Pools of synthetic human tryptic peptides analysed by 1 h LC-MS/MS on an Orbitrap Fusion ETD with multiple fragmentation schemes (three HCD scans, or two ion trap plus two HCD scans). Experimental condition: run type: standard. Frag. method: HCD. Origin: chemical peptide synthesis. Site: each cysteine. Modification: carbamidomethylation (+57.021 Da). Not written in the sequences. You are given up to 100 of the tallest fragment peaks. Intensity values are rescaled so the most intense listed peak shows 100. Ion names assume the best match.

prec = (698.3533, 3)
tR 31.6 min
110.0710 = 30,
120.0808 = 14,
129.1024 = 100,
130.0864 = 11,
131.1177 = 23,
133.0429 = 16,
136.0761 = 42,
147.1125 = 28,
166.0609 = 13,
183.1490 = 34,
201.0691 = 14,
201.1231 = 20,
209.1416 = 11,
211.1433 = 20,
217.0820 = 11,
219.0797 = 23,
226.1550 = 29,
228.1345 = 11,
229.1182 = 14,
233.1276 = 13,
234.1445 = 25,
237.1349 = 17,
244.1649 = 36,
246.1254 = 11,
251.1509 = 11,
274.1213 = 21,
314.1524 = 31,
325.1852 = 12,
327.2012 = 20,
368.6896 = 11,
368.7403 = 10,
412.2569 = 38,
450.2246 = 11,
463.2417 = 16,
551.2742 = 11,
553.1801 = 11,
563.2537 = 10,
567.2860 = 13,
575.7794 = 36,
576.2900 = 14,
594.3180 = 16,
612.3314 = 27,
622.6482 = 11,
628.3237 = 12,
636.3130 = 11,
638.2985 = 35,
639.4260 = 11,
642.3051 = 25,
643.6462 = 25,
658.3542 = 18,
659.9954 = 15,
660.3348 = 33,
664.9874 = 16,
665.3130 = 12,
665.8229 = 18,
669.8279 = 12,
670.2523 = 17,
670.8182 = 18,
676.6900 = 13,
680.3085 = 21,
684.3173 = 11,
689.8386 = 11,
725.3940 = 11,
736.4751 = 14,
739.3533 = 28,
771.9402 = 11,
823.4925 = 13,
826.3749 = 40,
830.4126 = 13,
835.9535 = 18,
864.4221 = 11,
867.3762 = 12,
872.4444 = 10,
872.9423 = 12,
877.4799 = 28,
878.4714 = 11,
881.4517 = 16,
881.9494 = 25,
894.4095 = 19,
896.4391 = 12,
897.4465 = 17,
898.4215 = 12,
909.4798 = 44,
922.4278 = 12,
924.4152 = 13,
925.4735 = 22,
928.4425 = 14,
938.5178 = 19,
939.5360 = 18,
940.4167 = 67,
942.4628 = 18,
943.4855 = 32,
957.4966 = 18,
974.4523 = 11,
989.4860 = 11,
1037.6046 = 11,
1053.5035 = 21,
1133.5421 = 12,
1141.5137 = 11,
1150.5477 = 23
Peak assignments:
147.11: y1
234.14: y2
450.22: y4
551.27: y5
638.30: y6
739.35: y7
826.37: y8
940.42: y9
1053.50: y10
1150.55: y11
575.78: y11 2+
669.83: y13 2+
881.45: y17 2+
219.08: b2
658.35: b6
943.49: b9
129.10: y1-H2O
130.09: y1-NH3
922.43: y9-H2O
1133.54: y11-NH3
872.44: y17-H2O 2+
872.94: y17-NH3 2+
201.07: b2-H2O
314.15: b3-H2O
925.47: b9-H2O
463.24: b9-H2O 2+
325.19: internal PLN
327.20: internal PKT
612.33: internal PKTPST
881.95: y17 2+ isotope
Peptide candidates:
#1 MSLPKTPSTPLNSTSTSESK (99%)
Modified residues: none
Formula: C87H149N23O34S
Precursor mass error: +1.1 ppm
Intensity explained: 39%